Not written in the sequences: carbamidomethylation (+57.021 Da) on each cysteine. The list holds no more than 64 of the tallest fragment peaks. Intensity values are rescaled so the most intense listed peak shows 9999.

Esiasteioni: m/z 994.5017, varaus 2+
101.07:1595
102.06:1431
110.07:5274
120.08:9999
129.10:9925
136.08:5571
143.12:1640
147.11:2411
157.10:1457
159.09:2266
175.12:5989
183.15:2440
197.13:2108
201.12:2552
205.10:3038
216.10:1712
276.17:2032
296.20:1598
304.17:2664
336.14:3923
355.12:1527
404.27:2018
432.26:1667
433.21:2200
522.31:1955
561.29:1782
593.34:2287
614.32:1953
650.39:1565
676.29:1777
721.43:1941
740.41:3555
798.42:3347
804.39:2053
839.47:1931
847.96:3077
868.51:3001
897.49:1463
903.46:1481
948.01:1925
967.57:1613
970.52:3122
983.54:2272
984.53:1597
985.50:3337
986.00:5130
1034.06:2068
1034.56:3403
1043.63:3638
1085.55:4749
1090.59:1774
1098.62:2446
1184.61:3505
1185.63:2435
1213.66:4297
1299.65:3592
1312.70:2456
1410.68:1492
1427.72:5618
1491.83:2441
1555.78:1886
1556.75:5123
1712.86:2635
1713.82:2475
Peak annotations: 175.12 is y1 +R, 522.31 is y4 +SFI, 593.34 is y5 +A, 740.41 is y6 +F, 839.47 is y7 +V, 970.52 is y8 +M, 1085.55 is y9 +D, 1184.61 is y10 +V, 1299.65 is y11 +D, 1427.72 is y12 +Q, 1556.75 is y13 +E, 1712.86 is y15 +GV, 276.17 is b2 +KF, 432.26 is b4 +GV, 561.29 is b5 +E, 804.39 is b7 +QD, 903.46 is b8 +V, 1410.68 is y12-NH3, 404.27 is a4, 985.50 is p-H2O^2, 986.00 is p-NH3^2, 304.17 is int. FGV, 433.21 is int. FGVE, 101.07 is immonium Q, 102.06 is immonium E, 120.08 is immonium F
Possible identities:
#1 KFGVEQDVDMVFASFIR	very high
Formula: C91H138N22O26S; Bonds covered: 12 of 16; Protein match: Pyruvate kinase PKM (PKM, P14618); Observed mass: 1986.989 Da

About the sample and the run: Sample source (organism): Homo sapiens. Which fragmentation method? HCD.